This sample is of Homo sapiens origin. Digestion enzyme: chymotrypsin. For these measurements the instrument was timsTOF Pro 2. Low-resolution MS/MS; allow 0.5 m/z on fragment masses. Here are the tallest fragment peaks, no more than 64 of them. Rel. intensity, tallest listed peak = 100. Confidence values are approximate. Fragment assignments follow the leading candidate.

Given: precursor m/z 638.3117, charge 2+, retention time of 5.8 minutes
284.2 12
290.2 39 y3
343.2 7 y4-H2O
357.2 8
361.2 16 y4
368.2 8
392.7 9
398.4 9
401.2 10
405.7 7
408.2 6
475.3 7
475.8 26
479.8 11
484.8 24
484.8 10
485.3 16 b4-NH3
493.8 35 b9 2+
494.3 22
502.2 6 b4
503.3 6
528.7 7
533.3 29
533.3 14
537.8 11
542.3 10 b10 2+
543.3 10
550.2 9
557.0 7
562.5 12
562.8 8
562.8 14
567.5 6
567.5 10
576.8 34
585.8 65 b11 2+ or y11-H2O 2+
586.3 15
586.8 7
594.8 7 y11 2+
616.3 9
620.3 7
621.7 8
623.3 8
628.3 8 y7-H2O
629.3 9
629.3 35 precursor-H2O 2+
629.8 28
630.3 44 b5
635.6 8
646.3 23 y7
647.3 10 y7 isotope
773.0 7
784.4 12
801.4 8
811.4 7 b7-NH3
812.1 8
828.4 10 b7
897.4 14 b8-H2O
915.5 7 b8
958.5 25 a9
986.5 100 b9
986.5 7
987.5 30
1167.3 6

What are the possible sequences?
SREEKPTSAPSS
Probability correct: 0.99

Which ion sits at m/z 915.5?
At m/z 915.5: b8, corresponding to the first 8 residues (SREEKPTS), charge 1+.

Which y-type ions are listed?
y3, y4, y7 and y11.

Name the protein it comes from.
Alpha-crystallin A chain (CRYAA, P02489), residues 162 to 173.

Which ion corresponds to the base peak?
The peak at m/z 986.5 is the ion b9, which here means the first 9 residues (SREEKPTSA), charge 1+.